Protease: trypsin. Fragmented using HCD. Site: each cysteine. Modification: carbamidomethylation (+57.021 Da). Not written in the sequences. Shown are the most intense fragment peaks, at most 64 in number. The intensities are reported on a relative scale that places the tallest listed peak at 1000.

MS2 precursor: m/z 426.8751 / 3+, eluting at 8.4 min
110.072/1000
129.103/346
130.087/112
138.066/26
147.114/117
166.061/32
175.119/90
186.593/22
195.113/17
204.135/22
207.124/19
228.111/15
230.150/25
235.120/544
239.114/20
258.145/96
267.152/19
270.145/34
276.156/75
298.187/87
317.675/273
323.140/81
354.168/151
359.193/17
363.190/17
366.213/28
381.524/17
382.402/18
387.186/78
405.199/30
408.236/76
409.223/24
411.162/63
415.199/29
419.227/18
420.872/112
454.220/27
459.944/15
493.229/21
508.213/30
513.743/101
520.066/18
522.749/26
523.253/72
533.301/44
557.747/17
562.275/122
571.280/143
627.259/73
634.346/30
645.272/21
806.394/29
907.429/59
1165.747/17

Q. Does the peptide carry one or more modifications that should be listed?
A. No, none to report.

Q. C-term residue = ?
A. K (lysine).

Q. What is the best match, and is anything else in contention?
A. HPHTGDTKEEK (prob. 99%)

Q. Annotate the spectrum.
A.
  110.072 immonium H
  129.103 y1-H2O
  130.087 y1-NH3
  147.114 y1
  186.593 b3++
  207.124 a2
  228.111 b4-H2O++
  230.150 int(TK)
  235.120 b2
  239.114 int(HT)
  258.145 y2-H2O
  267.152 y4++
  276.156 y2
  317.675 y5++
  323.140 b6++
  354.168 b3-H2O
  359.193 int(TKE)
  387.186 y3-H2O
  405.199 y3
  411.162 int(HTGD)
  420.872 p-H2O+++
  454.220 y8++
  493.229 b9-H2O++
  508.213 int(PHTGD)
  513.743 y9-H2O++
  522.749 y9++
  533.301 y4
  557.747 b10-H2O++
  562.275 y10-H2O++
  571.280 y10++
  627.259 b6-H2O
  634.346 y5
  645.272 b6
  806.394 y7
  907.429 y8

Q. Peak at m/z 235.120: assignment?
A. The identity of the m/z 235.120 peak is b2: the first 2 residues (HP), charge 1+.

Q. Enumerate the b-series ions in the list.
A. b2, b3 and b6.